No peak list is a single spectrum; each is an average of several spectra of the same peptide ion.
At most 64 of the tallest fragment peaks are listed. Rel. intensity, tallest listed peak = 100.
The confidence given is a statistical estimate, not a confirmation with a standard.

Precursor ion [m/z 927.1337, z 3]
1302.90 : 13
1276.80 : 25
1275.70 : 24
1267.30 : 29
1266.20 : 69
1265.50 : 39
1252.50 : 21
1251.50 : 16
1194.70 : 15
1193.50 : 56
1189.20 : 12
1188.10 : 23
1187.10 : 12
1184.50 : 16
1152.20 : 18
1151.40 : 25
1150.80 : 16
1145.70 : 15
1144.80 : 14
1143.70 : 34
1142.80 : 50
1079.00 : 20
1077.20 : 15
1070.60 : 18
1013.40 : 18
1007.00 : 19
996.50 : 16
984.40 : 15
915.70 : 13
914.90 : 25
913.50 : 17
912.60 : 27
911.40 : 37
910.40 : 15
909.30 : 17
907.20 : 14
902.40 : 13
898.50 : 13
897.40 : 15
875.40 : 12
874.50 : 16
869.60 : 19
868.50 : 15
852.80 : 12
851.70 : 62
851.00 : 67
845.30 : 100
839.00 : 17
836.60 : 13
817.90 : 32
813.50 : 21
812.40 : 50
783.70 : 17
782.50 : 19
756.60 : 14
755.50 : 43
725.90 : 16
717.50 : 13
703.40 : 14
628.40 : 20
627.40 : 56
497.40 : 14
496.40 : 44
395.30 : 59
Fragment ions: y3 (395.30), y4 (496.40), y5 (627.40), y7 (812.40), y8 (911.40), y10 (1145.70), y28 2+ (1275.70), b12 (897.40), b13 (996.50), b19 2+ (725.90), b20 2+ (782.50), b21 2+ (817.90), b26 2+ (1077.20), b27 2+ (1142.80), b28 2+ (1193.50), y6 or b10 (755.50), y21 2+ or b25 2+ (1013.40), y4 isotope (497.40), y5 isotope (628.40), y7 isotope (813.50), y8 isotope (912.60)
Match: SAAPGGGSVAAAVAALGAALASM[Oxidation]VGQMTYGR 0.90
PTMs: oxidation on M23
Intensity explained: 40%
Bond coverage: 11 of 30
Protein match: Formimidoyltransferase-cyclodeaminase (Ftcd, O88618)
Location: 351-381
Stretches of unproven order: S1-A3, P4-A12, A14-A19, S22-M23, G25-Q26, Y29-R31

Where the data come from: Biological source: Rattus norvegicus. Fragmentation mode: CID. Fragment masses are of low resolution, good to about 0.5 m/z.